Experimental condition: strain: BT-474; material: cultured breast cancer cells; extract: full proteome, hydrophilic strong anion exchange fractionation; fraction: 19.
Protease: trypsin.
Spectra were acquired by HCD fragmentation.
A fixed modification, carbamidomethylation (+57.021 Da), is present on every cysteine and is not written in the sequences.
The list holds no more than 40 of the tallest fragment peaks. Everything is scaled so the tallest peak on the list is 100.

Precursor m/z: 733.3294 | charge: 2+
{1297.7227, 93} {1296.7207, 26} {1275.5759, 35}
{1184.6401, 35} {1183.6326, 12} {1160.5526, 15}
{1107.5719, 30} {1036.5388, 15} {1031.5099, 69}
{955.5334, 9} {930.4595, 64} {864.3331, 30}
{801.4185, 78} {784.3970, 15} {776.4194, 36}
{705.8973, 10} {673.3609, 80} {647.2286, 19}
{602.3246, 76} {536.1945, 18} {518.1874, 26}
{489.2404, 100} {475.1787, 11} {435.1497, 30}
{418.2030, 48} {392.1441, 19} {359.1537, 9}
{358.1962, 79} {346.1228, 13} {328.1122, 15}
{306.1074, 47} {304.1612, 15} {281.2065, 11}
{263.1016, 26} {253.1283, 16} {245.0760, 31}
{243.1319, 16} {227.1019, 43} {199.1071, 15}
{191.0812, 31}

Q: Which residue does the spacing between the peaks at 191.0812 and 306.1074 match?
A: The gap amounts to 115.0262; the matching residue is aspartate (D) at residue mass 115.0269.

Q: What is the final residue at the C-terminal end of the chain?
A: The residue is arginine (R).

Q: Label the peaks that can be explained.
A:
304.1612	y2+
418.2030	y3+
489.2404	y4+
602.3246	y5+
673.3609	y6+
801.4185	y7+
930.4595	y8+
1031.5099	y9+
1160.5526	y10+
1275.5759	y11+
191.0812	b1+
306.1074	b2+
435.1497	b3+
536.1945	b4+
864.3331	b7+
784.3970	y7-NH3+
518.1874	b4-H2O+
647.2286	b5-H2O+
245.0760	internal DE
328.1122	internal DET-H2O
346.1228	internal DET
359.1537	internal TEQ

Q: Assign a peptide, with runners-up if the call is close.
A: [Carbamyl]-FDETEQALANER, secure

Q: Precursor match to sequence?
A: We calculate m/z 733.3313, so the error is -2.6 ppm.

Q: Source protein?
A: Probable ATP-dependent RNA helicase DDX46 (DDX46, Q7L014), residues 780 to 791.

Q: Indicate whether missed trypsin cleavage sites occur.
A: No site was missed.

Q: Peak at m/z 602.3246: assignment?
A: mz=602.3246; ion=y5+; description=the last 5 residues (LANER), charge 1+